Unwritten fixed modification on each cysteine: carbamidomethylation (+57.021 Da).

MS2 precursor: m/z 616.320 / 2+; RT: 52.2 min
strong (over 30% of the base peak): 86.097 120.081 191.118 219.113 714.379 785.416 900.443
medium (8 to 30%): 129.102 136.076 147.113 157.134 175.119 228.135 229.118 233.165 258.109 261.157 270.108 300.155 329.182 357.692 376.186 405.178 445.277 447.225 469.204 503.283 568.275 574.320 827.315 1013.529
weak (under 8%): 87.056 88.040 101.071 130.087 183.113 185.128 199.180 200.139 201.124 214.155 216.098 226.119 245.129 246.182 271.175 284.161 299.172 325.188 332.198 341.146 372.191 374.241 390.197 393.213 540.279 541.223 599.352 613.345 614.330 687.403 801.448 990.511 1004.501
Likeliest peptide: AFIDAPGDAQVK
ID confidence: near certain
PTMs: none | Chemical formula: C55H86N14O18 | Explained intensity: 73% | Cleavages seen: 8 of 11 | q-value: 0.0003 | Species: Segatella baroniae | Measured neutral mass: 1230.625 Da
Fragment assignments:
* 86.097 = L/I immonium
* 88.040 = D immonium
* 101.071 = Q immonium
* 120.081 = F immonium
* 129.102 = y1-H2O
* 130.087 = y1-NH3
* 147.113 = y1
* 191.118 = a2
* 200.139 = int QV-CO
* 201.124 = int ID-CO
* 219.113 = b2
* 226.119 = int APG
* 228.135 = int QV
* 229.118 = int ID
* 246.182 = y2
* 270.108 = int PGD
* 299.172 = int AQV
* 300.155 = int IDA
* 332.198 = b3
* 341.146 = int DAPG
* 357.692 = y7++
* 374.241 = y3
* 376.186 = int FID
* 393.213 = y8++
* 445.277 = y4
* 447.225 = b4
* 469.204 = int PGDAQ
* 568.275 = int PGDAQV
* 714.379 = y7
* 785.416 = y8
* 900.443 = y9
* 1013.529 = y10

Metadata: The sample analysed here came from Segatella baroniae B14. Sample details: strain: B14; material: cells; medium: M2-B. The sample was digested using trypsin. Instrument = Q Exactive HF; fragmentation = HCD.